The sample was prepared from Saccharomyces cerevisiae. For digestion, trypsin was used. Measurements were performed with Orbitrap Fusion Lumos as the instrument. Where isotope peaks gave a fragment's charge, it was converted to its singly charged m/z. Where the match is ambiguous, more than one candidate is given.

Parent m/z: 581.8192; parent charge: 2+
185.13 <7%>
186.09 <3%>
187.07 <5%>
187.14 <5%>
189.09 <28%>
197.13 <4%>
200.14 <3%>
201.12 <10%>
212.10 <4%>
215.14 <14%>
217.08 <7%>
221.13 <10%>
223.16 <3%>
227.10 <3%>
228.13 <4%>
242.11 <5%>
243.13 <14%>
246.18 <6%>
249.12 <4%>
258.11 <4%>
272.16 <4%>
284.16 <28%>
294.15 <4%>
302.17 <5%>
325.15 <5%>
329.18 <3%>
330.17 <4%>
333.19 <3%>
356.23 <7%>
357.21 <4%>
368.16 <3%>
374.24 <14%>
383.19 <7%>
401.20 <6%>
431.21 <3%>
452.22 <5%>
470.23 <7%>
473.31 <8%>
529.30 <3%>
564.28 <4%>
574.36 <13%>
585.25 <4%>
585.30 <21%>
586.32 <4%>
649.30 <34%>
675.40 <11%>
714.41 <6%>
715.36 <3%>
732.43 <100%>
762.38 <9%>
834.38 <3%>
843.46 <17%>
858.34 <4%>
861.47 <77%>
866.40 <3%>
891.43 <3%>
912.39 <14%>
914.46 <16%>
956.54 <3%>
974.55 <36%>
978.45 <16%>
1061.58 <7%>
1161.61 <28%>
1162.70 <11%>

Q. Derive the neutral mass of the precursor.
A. A neutral mass of 1161.624 Da follows from (m/z − 1.00728) × 2.

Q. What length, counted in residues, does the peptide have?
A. It has 11 residues.

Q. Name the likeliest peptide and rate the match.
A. TSLEGTTVQVK
Confidence in the match: 0.99

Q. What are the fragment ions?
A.
| m/z | ion |
|---|---|
| 246.18 | y2 |
| 374.24 | y3 |
| 473.31 | y4 |
| 574.36 | y5 |
| 675.40 | y6 |
| 732.43 | y7 |
| 861.47 | y8 |
| 974.55 | y9 |
| 1061.58 | y10 |
| 189.09 | b2 |
| 302.17 | b3 |
| 431.21 | b4 |
| 356.23 | y3-H2O |
| 357.21 | y3-NH3 |
| 714.41 | y7-H2O |
| 843.46 | y8-H2O |
| 956.54 | y9-H2O |
| 284.16 | b3-H2O |
| 470.23 | b5-H2O |
| 187.07 | int EG |
| 200.14 | int VQ-CO |
| 201.12 | int SL |
| 215.14 | int LE-CO |
| 228.13 | int VQ |
| 243.13 | int LE |
| 329.18 | int TVQ |
| 330.17 | int SLE |
| 401.20 | int LEGT |

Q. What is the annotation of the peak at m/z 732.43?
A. That peak, m/z 732.43, is y7: the last 7 residues (GTTVQVK), charge 1+.